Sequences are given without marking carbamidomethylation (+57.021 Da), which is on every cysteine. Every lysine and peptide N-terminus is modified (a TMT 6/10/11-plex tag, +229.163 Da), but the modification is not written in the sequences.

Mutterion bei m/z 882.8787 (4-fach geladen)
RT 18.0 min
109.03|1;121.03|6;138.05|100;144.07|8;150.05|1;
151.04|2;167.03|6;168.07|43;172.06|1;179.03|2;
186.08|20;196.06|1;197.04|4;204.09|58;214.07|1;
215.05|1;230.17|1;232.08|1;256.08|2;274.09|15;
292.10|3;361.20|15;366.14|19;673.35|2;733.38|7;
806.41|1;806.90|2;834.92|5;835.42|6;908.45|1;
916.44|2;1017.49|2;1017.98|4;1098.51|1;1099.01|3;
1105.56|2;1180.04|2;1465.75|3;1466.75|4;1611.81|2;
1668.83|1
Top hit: none found
Observed mass: 3527.486 Da

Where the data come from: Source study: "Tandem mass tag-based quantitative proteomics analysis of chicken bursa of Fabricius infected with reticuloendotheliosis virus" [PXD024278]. Sample origin: Gallus gallus. The peptides come from proteins digested with trypsin. Peptides were fragmented with HCD and the spectra were recorded on Q Exactive Plus.